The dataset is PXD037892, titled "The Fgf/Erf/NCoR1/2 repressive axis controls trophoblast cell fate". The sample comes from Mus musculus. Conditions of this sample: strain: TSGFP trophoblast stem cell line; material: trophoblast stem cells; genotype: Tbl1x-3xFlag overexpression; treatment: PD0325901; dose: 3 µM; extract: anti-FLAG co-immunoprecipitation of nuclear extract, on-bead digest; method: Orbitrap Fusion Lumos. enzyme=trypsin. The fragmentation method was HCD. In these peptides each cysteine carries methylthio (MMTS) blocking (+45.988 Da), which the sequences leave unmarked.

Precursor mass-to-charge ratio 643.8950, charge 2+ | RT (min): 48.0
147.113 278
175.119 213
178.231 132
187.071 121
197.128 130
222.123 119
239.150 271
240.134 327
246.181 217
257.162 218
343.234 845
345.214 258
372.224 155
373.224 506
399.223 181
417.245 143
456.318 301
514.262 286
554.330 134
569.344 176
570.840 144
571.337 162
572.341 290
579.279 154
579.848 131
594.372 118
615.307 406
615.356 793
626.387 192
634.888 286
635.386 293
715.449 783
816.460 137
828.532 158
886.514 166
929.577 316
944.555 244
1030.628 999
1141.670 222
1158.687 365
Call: KQTTLPFKPVK
Confidence: 0.99
Also possible: -
Mods: none; Molecular formula: C61H103N15O15; Calculated monoisotopic mass: 1285.7758 Da; From protein: DNA topoisomerase 2-alpha (Top2a, Q01320); Location: 1272-1282; Precursor neutral mass: 1285.775 Da; Order taken from the database: P6-F7
Fragment annotation:
147.113 278 y1
175.119 213 n/a
178.231 132 n/a
187.071 121 n/a
197.128 130 internal-PV
222.123 119 n/a
239.150 271 b2-18
240.134 327 b2-17
246.181 217 y2
257.162 218 b2
343.234 845 y3
345.214 258 n/a
372.224 155 n/a
373.224 506 internal-PFK
399.223 181 n/a
417.245 143 n/a
456.318 301 n/a
514.262 286 n/a
554.330 134 b5-18
569.344 176 internal-PFKPV
570.840 144 b10(2+)
571.337 162 y10-17(2+)
572.341 290 b5
579.279 154 n/a
579.848 131 y10(2+)
594.372 118 n/a
615.307 406 n/a
615.356 793 n/a
626.387 192 n/a
634.888 286 precursor-18(2+)
635.386 293 precursor-17(2+)
715.449 783 y6
816.460 137 b7
828.532 158 y7
886.514 166 n/a
929.577 316 y8
944.555 244 b8
1030.628 999 y9
1141.670 222 y10-17
1158.687 365 y10